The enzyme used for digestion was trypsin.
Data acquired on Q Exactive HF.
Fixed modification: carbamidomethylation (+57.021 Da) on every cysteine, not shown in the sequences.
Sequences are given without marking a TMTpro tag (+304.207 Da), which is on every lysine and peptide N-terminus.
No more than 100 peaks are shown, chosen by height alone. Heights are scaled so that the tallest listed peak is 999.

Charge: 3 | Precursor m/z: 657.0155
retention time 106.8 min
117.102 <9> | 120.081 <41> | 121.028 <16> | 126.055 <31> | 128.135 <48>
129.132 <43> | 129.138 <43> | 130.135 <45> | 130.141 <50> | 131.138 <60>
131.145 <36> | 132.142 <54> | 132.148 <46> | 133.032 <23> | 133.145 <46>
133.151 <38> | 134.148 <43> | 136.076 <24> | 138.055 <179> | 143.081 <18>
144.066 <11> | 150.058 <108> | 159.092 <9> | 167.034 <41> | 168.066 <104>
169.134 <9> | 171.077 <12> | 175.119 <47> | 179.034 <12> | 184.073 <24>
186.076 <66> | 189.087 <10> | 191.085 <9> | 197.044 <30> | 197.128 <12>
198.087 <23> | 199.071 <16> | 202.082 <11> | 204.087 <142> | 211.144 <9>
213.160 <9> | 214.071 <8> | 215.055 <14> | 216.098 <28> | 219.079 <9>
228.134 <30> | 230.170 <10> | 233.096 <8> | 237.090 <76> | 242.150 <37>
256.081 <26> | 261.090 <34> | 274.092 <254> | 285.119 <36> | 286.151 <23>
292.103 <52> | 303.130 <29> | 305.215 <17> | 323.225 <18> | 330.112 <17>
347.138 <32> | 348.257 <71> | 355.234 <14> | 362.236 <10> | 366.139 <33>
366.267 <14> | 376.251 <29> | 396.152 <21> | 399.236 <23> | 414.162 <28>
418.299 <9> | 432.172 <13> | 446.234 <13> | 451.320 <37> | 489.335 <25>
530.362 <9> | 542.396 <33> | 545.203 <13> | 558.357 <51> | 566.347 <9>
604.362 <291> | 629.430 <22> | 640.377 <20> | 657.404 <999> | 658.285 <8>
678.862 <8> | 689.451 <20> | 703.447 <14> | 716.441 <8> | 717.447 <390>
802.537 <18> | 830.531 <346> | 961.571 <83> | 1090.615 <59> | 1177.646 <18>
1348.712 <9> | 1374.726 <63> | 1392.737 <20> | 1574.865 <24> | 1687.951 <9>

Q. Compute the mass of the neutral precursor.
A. From (m/z − 1.00728) × 3 we get 1968.025 Da.

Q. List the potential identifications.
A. ALDLLMESNTIVQSM
P(correct): 99%

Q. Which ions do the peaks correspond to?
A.
reporter ion 128.135
reporter ion 129.132
reporter ion 129.138
reporter ion 130.135
reporter ion 130.141
reporter ion 131.138
reporter ion 131.145
reporter ion 132.142
reporter ion 132.148
reporter ion 133.145
reporter ion 133.151
reporter ion 134.148
y1 150.058
int SN-H2O 184.073
int NT-H2O 198.087
int SN 202.082
int IV 213.160
int NT 216.098
y2-H2O 219.079
int VQ 228.134
int ME-CO 233.096
y2 237.090
int ME 261.090
int SNT-H2O 285.119
int SNT 303.130
intact tag 305.215
y3-H2O 347.138
a1 348.257
b1 376.251
int ESNT 432.172
b2 489.335
b3 604.362
a4 689.451
b4 717.447
a5 802.537
b5 830.531
b6 961.571
b7 1090.615
b8 1177.646
b10-H2O 1374.726
b10 1392.737

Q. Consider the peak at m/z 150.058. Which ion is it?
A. The ion at m/z 150.058 is y1, corresponding to the last residue (M), charge 1+.

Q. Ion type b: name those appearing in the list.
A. b1, b2, b3, b4, b5, b6, b7, b8 and b10.